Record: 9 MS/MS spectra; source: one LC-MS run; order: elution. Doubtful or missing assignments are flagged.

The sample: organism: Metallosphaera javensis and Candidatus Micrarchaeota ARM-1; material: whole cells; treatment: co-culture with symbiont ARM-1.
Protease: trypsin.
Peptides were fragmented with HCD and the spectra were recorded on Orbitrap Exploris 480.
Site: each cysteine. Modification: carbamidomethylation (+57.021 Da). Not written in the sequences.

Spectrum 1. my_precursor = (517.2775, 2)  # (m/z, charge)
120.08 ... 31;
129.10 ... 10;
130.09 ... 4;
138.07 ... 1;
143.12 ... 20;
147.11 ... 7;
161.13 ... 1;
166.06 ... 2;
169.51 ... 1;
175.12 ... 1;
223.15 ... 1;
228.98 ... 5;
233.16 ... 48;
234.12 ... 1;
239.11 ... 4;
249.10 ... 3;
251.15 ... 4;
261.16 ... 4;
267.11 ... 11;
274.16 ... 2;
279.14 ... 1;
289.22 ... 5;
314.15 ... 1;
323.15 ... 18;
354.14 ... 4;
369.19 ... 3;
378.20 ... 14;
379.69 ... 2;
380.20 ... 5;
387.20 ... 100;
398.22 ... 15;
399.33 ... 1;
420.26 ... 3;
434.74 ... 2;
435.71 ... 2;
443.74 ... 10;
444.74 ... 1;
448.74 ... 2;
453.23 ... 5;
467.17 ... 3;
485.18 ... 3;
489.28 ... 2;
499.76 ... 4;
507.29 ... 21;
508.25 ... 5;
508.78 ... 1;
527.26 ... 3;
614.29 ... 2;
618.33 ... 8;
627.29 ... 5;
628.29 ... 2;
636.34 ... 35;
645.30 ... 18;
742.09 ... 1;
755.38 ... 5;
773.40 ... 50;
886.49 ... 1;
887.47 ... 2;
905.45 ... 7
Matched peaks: 147.11 (y1 +K), 289.22 (y2 +K[Methyl]), 420.26 (y3 +M), 507.29 (y4 +S), 636.34 (y5 +E), 773.40 (y6 +H), 387.20 (y6 2+), 443.74 (y7 2+ +I), 261.16 (b2 +FI), 398.22 (b3 +H), 527.26 (b4 +E), 614.29 (b5 +S), 129.10 (y1-H2O), 130.09 (y1-NH3), 489.28 (y4-H2O), 618.33 (y5-H2O), 755.38 (y6-H2O), 378.20 (y6-H2O 2+), 434.74 (y7-H2O 2+), 380.20 (b3-H2O), 435.71 (b7-NH3 2+), 233.16 (a2), 223.15 (int IH-CO), 239.11 (int HE-CO), 249.10 (int HE-H2O), 251.15 (int IH), 267.11 (int HE), 274.16 (int MK[Methyl]), 354.14 (int HES), 485.18 (int HESM), 120.08 (imm F)
Match: FIHESMK[Methyl]K
Confidence: 90%
Precursor error: -2.1 ppm; Explained intensity: 78%

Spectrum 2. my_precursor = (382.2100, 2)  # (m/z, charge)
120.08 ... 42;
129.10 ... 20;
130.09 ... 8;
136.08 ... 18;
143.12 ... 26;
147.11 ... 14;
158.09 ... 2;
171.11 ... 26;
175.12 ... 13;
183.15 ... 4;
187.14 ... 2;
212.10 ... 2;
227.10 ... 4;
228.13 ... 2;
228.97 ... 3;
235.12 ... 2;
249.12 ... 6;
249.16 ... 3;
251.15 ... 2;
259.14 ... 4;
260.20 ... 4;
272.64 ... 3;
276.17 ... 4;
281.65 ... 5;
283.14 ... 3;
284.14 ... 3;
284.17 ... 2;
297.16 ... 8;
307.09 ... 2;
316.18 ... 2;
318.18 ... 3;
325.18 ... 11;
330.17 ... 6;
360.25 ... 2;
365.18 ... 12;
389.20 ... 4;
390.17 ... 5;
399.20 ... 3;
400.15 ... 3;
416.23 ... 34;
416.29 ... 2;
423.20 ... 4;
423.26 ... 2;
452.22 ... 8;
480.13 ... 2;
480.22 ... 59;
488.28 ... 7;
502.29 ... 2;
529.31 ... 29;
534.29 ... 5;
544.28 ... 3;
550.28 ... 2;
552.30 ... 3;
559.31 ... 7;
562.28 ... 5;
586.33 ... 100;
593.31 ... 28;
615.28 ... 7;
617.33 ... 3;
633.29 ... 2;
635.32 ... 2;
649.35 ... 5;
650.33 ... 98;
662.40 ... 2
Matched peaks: 276.17 (y2 +SR[Methyl]), 423.20 (y3 +M[Oxidation]), 480.22 (y4 +G), 593.31 (y5 +L), 297.16 (y5 2+), 650.33 (y6 +G), 171.11 (b2 +LG), 259.14 (y2-NH3), 416.23 (y4-CH4SO), 529.31 (y5-CH4SO), 586.33 (y6-CH4SO), 143.12 (a2), 228.13 (int GLG)
Match: LGLGM[Oxidation]SR[Methyl]
Confidence: 45%

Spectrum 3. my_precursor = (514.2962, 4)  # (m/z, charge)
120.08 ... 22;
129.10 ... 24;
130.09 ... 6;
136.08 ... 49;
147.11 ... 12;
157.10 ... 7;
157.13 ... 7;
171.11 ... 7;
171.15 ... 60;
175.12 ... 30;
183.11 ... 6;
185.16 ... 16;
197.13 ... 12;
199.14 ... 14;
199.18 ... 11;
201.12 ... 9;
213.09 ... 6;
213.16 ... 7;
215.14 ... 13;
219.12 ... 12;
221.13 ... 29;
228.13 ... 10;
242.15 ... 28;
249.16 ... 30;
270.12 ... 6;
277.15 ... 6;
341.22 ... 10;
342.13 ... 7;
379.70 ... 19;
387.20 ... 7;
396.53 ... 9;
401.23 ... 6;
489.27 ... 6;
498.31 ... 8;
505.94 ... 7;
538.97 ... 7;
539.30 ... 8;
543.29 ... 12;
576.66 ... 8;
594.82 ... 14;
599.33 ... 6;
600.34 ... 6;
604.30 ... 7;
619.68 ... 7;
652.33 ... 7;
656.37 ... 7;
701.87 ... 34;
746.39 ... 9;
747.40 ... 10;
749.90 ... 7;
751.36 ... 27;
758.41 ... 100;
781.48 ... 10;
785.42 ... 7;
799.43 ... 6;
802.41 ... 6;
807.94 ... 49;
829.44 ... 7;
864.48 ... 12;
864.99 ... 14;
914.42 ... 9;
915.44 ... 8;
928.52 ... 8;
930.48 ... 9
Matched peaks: 175.12 (y1 +R), 594.82 (y10 2+), 652.33 (y11 2+ +D), 701.87 (y12 2+ +V), 758.41 (y13 2+ +I), 505.94 (y13 3+), 807.94 (y14 2+ +V), 538.97 (y14 3+), 864.48 (y15 2+ +L), 576.66 (y15 3+), 600.34 (y16 3+ +A), 928.52 (y17 2+ +G), 199.14 (b2 +VV), 749.90 (y13-NH3 2+), 799.43 (y14-NH3 2+), 171.15 (a2), 228.13 (int VGA), 242.15 (int GAL), 341.22 (int VGAL), 539.30 (y14 3+ isotope), 864.99 (y15 2+ isotope)
Match: VVGALVIVDREEGASEK[Methyl]LR
Confidence: 40%
Runners-up: VVGALVIVDREEGASE[Methyl]KLR (15%); VVGALVIVDRE[Methyl]EGASEKLR (10%); VVGALVIVDREE[Methyl]GASEKLR (10%)
The fragments leave the site open.

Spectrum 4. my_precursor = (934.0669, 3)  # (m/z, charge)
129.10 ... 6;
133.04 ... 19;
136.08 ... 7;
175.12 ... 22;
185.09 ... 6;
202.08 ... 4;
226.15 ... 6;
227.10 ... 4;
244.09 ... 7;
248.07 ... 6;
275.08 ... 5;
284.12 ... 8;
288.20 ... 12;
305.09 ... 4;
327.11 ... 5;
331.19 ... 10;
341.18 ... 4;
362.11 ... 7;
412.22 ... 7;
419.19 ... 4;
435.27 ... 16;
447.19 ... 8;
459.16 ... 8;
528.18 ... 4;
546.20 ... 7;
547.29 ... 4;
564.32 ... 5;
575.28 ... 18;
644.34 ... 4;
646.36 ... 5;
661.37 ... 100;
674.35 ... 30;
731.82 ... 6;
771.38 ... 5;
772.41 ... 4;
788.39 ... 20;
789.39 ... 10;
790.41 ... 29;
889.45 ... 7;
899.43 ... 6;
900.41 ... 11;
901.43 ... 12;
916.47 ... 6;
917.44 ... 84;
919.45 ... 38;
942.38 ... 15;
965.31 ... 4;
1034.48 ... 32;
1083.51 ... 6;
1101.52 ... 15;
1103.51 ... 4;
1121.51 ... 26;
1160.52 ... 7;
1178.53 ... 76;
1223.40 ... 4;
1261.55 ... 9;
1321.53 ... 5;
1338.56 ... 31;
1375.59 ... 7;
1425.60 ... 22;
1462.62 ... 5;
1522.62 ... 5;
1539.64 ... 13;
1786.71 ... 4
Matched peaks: no assignments
Match: none found

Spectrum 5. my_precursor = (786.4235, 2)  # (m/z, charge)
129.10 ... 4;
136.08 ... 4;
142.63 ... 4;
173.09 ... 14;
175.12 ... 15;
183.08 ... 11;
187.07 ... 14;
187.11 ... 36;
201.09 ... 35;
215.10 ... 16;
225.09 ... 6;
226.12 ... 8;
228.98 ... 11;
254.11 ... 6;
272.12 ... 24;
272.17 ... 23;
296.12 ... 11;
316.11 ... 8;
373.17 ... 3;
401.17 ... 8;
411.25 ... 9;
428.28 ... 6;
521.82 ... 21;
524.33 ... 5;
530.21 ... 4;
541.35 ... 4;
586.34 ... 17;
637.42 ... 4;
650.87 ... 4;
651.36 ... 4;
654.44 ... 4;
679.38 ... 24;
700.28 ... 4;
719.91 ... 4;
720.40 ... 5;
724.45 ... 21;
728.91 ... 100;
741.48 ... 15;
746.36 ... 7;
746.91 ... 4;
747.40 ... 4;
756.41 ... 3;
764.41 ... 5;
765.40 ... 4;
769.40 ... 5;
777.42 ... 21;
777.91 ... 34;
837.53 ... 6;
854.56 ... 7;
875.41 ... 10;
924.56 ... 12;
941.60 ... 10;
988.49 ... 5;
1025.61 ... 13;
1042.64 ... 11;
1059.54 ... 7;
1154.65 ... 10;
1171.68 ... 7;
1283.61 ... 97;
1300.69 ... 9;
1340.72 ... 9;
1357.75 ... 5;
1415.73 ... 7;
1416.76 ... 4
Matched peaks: no assignments
Match: unknown

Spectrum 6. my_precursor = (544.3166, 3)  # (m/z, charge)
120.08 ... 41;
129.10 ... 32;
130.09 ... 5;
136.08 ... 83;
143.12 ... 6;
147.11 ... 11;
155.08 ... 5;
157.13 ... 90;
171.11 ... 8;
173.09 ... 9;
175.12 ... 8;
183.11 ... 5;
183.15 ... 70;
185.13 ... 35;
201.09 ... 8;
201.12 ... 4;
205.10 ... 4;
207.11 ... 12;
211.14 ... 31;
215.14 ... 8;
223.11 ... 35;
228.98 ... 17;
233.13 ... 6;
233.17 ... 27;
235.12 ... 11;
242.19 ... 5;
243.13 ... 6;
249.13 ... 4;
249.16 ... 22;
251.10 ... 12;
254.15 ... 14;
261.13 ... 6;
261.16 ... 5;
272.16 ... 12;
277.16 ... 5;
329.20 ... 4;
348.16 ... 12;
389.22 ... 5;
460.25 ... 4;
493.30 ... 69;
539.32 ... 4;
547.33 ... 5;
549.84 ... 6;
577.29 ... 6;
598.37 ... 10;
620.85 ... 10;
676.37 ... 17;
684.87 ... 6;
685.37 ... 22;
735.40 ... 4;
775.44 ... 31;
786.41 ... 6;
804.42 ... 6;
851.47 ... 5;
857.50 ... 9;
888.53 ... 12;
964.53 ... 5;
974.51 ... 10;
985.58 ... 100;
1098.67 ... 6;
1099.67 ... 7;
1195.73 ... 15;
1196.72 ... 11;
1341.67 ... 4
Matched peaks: 147.11 (y1 +K), 547.33 (y4 +RPF), 676.37 (y5 +E), 775.44 (y6 +V), 888.53 (y7 +I), 985.58 (y8 +P), 493.30 (y8 2+), 1098.67 (y9 +L), 549.84 (y9 2+), 1195.73 (y10 +P), 598.37 (y10 2+), 185.13 (b2 +AL), 272.16 (b3 +S), 129.10 (y1-H2O), 130.09 (y1-NH3), 277.16 (y2-NH3), 254.15 (b3-H2O), 157.13 (a2), 183.11 (int LS-H2O), 183.15 (int PL-CO), 201.12 (int LS), 211.14 (int PL), 223.11 (int SY-CO), 251.10 (int SY), 261.13 (int YP), 348.16 (int SYP), 120.08 (imm F), 136.08 (imm Y), 1099.67 (y9 isotope)
Match: ALSYPLPIVERPFK picked at isotope +1
Confidence: 99%
Explained intensity: 73%

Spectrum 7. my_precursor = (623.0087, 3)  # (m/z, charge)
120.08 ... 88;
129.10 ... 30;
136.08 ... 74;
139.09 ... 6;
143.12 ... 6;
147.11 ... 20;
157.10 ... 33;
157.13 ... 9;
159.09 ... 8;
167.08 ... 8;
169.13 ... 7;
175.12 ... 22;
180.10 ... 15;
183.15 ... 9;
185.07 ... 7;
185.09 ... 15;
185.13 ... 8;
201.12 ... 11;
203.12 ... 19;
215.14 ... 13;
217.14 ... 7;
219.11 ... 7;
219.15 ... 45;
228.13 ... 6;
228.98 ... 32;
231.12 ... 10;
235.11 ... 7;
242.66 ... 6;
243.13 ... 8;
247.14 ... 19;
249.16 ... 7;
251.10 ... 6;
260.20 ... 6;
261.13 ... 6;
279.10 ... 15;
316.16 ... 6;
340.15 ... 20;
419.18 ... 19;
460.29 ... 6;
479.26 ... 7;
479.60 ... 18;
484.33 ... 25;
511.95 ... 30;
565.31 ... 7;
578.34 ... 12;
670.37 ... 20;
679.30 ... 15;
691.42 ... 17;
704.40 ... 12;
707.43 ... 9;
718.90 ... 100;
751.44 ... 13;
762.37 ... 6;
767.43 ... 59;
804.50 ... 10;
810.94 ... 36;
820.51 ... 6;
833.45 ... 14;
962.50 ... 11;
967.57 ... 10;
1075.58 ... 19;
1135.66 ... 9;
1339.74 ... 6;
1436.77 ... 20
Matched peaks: 147.11 (y1 +K), 707.43 (y5), 820.51 (y6 +L), 460.29 (y7 2+ +V), 1135.66 (y9 +SE), 1339.74 (y11 +GF), 670.37 (y11 2+), 1436.77 (y12 +P), 718.90 (y12 2+), 767.43 (y13 2+ +P), 511.95 (y13 3+), 810.94 (y14 2+ +S), 247.14 (b2 +VF), 129.10 (y1-H2O), 316.16 (b3-H2O), 219.15 (a2), 157.10 (int SP-CO), 167.08 (int SP-H2O), 185.09 (int SP), 120.08 (imm F), 136.08 (imm Y)
Match: VFSPPGFSEVLR[Methyl]VYQK
Confidence: 85%
Precursor error: +0.2 ppm; Explained intensity: 56%

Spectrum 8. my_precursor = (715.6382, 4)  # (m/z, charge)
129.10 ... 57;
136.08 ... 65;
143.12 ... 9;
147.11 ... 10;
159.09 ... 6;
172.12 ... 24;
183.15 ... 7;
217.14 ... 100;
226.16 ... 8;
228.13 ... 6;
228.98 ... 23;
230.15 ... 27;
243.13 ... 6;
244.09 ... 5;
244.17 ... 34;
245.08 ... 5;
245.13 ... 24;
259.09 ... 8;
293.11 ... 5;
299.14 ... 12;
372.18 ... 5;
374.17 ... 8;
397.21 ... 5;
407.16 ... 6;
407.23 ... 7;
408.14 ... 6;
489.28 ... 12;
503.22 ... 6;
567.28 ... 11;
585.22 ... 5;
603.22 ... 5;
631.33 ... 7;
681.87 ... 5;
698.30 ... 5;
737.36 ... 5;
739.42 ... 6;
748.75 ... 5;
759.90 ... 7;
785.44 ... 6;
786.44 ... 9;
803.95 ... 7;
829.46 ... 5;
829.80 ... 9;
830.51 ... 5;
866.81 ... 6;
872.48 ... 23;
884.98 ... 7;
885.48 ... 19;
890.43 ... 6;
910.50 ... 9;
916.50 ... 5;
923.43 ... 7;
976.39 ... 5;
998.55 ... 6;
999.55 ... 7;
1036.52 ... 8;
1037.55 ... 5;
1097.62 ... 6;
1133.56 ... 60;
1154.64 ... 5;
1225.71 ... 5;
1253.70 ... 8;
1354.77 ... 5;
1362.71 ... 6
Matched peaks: 147.11 (y1 +K), 244.17 (y2 +P), 407.23 (y3 +Y), 737.36 (y6 +SGW), 923.43 (y8 +AD), 1036.52 (y9 +L), 1133.56 (y10 +P), 567.28 (y10 2+), 631.33 (y11 2+ +K), 1362.71 (y12 +T), 759.90 (y14 2+ +GV), 748.75 (y22 3+), 786.44 (y23 3+ +L), 829.46 (y24 3+ +E), 872.48 (y25 3+ +E), 245.13 (b2 +MI), 374.17 (b3 +E), 503.22 (b4 +E), 129.10 (y1-H2O), 226.16 (y2-H2O), 217.14 (a2), 228.13 (int LGG), 230.15 (int SK[Methyl]), 243.13 (int IE), 259.09 (int EE), 372.18 (int IEE), 397.21 (int PLAD), 136.08 (imm Y), 159.09 (imm W), 829.80 (y24 3+ isotope)
Match: MIEELASK[Methyl]LGGVVGVTKPLADSGWYPK
Confidence: 75%

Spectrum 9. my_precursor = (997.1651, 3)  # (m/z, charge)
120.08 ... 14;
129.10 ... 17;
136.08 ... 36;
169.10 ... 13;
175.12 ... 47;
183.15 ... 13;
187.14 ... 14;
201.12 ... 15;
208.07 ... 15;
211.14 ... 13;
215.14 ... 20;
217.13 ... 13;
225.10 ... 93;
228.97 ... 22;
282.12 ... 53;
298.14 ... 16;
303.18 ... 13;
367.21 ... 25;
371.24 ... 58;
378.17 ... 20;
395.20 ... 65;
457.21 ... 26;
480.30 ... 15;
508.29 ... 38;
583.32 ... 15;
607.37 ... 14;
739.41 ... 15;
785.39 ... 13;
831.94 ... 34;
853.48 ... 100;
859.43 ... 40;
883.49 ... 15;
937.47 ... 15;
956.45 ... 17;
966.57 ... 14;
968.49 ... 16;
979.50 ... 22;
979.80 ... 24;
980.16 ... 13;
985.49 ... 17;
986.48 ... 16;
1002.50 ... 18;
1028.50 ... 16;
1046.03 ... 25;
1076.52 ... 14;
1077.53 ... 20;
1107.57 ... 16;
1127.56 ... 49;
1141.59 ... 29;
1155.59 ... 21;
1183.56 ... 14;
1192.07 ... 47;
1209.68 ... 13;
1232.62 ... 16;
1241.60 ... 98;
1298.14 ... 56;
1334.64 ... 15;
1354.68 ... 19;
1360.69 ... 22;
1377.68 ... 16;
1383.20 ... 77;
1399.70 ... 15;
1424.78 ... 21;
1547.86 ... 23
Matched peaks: 831.94 (y14 2+), 1002.50 (y17 2+ +PED), 1127.56 (y19 2+ +YS), 1192.07 (y20 2+ +E), 1241.60 (y21 2+ +V), 1298.14 (y22 2+ +I), 1354.68 (y23 2+ +L), 1383.20 (y24 2+ +G), 225.10 (b2 +SH), 282.12 (b3 +G), 395.20 (b4 +L), 508.29 (b5 +I), 129.10 (y1-H2O), 1183.56 (y20-NH3 2+), 968.49 (b9-H2O), 367.21 (a4), 480.30 (a5), 120.08 (imm F), 136.08 (imm Y)
Match: SHGLIVEYSPEDAT[Formyl]RTEEEFLLQAVK
Confidence: 20%
Runners-up: SHGLIVEYSPEDATRT[Formyl]EEEFLLQAVK (15%)
The fragments leave the site open.